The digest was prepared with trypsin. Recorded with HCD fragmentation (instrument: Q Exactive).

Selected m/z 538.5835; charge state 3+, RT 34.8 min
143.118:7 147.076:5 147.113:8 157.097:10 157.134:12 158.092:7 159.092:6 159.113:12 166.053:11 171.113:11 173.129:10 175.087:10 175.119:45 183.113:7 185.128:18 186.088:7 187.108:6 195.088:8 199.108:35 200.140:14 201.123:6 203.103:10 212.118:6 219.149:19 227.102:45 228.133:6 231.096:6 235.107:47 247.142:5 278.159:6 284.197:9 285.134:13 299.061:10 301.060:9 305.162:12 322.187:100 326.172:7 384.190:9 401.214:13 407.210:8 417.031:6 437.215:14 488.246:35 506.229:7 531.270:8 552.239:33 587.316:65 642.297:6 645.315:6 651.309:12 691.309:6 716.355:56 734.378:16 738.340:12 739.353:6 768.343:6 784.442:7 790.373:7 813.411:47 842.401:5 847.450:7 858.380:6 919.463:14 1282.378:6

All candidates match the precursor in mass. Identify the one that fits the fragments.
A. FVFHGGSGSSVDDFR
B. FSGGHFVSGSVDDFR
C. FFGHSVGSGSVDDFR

A, sequence FVFHGGSGSSVDDFR.

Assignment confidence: firm
Assignments: y2 322.187; y1 175.119; y4 552.239; a2 219.149; y3 437.215; y5 651.309; y6 738.340; y2-NH3 305.162; b4 531.270; y1-NH3 158.092; b6 645.315; b9-H2O 858.380; b2 247.142